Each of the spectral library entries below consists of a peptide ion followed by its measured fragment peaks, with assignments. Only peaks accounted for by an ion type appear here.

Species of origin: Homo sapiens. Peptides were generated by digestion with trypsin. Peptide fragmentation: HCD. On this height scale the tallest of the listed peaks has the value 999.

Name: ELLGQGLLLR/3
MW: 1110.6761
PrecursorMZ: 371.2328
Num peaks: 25
158.092 44 y1-NH3+
175.119 319 y1+
201.147 46 y3++
215.139 124 a2+
225.123 53 b2-H2O+
243.109 87 int GQG
243.134 86 b2+
271.177 106 y2-NH3+
284.198 35 int LLG
288.203 553 y2+
299.172 52 int LGQ
338.208 133 b3-H2O+
356.192 28 int LGQG
384.261 42 y3-NH3+
395.229 51 b4-H2O+
401.287 999 y3+
412.258 33 int LLGQ
413.238 38 b4+
514.372 119 y4+
571.393 400 y5+
580.310 129 b6-H2O+
598.320 49 b6+
682.427 50 y6-NH3+
739.443 53 y7-NH3+
756.474 96 y7+
Confidence: 99%

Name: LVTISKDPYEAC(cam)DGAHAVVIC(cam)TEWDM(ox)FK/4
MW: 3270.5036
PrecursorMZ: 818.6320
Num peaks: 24
231.096 278 int TE
296.196 309 b3-H2O+
314.207 368 b3+
331.160 233 int SKD
441.217 343 y3+
556.241 332 y4+
678.322 274 y5-CH4SO+
742.320 988 y5+
757.444 381 b7+
871.359 448 y6+
908.416 693 y7-CH4SO+
914.930 350 b17++
964.461 999 b18++
972.407 828 y7+
1005.485 293 b19-NH3++
1013.999 890 b19++
1020.452 398 y26+++
1063.472 272 y18++
1070.535 366 b20++
1132.439 580 y8+
1245.514 346 y9+
1258.036 489 y21++
1315.550 254 y22++
1344.602 327 y10+
Confidence: 99%

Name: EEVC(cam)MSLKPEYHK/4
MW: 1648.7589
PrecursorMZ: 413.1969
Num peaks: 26
129.102 999 y1-H2O+
130.087 152 y1-NH3+
133.042 305 immonium C(cam)
136.076 141 immonium Y
147.112 175 y1+
231.097 49 a2+
241.081 171 b2-H2O+
259.092 117 b2+
266.161 126 y2-H2O+
284.172 123 y2+
340.149 92 b3-H2O+
358.163 55 b3+
361.100 86 int C(cam)MS-H2O
379.109 91 int C(cam)MS
392.211 50 y6-H2O++
401.215 120 y6++
431.543 54 y10+++
447.235 111 y3+
501.273 320 y8++
527.225 99 int PEYH
557.790 50 y9-H2O++
566.794 202 y9++
646.809 151 y10++
655.318 237 y5-H2O+
673.328 820 y5+
801.424 133 y6+
Confidence: 99%

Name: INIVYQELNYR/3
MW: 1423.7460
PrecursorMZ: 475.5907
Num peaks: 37
136.076 658 immonium Y
175.120 183 y1+
185.165 76 int IV-CO
200.140 106 a2+
211.108 61 b2-NH3+
213.160 50 int IV
228.135 697 b2+
235.144 49 int VY-CO
258.110 57 int QE
263.140 51 int VY
292.130 186 int YQ
321.157 51 y2-NH3+
327.204 200 int NIV
338.183 232 y2+
341.219 631 b3+
391.199 72 int VYQ
402.704 40 y6-H2O++
412.293 106 a4+
421.173 77 int YQE
435.200 170 y3-NH3+
440.288 338 b4+
452.227 999 y3+
490.267 105 int NIVY
504.285 72 int IVYQ
548.288 43 y4-NH3+
565.311 819 y4+
575.358 41 a5+
586.326 60 b5-NH3+
603.353 135 b5+
676.344 90 y5-H2O+
694.354 675 y5+
731.414 56 b6+
805.387 128 y6-NH3+
822.414 71 y6+
843.432 46 b7-NH3+
860.454 73 b7+
985.477 67 y7+
Confidence: 99%

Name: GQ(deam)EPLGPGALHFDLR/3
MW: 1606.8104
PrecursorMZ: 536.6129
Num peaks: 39
110.072 40 immonium H
127.087 27 int GP-CO
155.082 30 int GP
159.077 363 a2+
169.061 45 b2-H2O+
175.119 81 y1+
183.149 305 int PL-CO
187.072 531 b2+
209.092 60 int EP-H2O
211.144 107 int PL
212.103 28 int GPG
226.119 46 int PGA
227.103 41 int EP
268.166 84 int PLG
283.140 47 int GPGA
288.203 999 y2+
298.104 37 b3-H2O+
316.114 57 b3+
344.183 60 y5++
400.161 39 int HFD
403.230 48 y3+
431.576 211 y12+++
464.755 45 y8++
476.260 25 int PGALH
493.279 41 int PLGPGA
513.282 340 y9++
532.785 25 y10-H2O++
541.792 601 y10++
550.299 137 y4+
598.334 175 y11++
646.860 262 y12++
687.358 274 y5+
702.375 73 y13-H2O++
800.442 154 y6+
871.479 46 y7+
928.501 90 y8+
1025.554 129 y9+
1082.577 209 y10+
1195.663 35 y11+
Confidence: 99%